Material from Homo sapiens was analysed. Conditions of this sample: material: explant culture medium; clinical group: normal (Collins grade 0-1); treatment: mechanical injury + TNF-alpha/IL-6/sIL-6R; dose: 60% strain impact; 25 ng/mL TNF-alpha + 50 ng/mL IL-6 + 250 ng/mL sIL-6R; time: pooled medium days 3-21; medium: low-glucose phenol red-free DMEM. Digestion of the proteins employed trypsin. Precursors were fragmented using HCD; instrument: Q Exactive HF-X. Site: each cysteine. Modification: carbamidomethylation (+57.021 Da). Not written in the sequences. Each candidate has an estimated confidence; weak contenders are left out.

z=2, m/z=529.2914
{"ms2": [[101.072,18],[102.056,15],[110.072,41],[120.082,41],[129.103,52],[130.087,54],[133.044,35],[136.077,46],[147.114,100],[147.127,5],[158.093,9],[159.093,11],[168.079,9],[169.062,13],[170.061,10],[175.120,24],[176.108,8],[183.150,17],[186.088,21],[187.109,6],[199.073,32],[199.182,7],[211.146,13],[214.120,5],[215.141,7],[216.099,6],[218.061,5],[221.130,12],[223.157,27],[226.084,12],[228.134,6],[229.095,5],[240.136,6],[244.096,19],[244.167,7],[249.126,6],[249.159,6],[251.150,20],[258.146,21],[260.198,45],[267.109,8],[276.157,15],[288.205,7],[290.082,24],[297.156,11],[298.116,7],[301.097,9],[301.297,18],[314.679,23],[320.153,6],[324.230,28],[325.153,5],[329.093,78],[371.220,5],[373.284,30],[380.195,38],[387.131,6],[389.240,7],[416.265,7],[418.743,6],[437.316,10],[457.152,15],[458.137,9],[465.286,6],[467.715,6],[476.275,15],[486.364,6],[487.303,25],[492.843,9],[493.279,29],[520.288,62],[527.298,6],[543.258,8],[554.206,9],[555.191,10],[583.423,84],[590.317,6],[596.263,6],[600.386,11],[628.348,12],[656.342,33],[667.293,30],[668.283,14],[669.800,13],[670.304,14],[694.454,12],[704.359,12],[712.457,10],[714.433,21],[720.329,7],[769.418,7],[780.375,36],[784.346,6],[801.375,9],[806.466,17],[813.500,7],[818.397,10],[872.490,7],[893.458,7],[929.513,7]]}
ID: QGCEPILIK, probability 0.99
Molecular formula: C46H80N12O14S
Theoretical neutral mass: 1056.5638 Da
Error: +4.2 ppm
Matched intensity: 47%
Bonds covered: 8 of 8
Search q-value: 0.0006
Fragment ions: a1 (101.072), E immonium (102.056), y1-H2O (129.103), y1-NH3 (130.087), C(cam) immonium (133.044), y1 (147.114), a2 (158.093), b2-H2O (168.079), b2-NH3 (169.062), b2 (186.088), y2 (260.198), internal-PIL (324.230), b3-NH3 (329.093), y3 (373.284), internal-PILI (437.316), b4-H2O (457.152), b4-NH3 (458.137), y4 (486.364), precursor-H2O 2+ (520.288), b5-H2O (554.206), b5-NH3 (555.191), y5 (583.423), b6-H2O (667.293), b6-NH3 (668.283), y6-H2O (694.454), y6 (712.457), b7-H2O (780.375), y7 (872.490), b8-H2O (893.458), y8 (929.513)
Probably co-isolated: LEHLYLNNNSIEK [z=3] - y2 (276.157), b3 (380.195), y3 (389.240), y4 (476.275), b4 (493.279), y5 (590.317), b5 (656.342), y6 (704.359)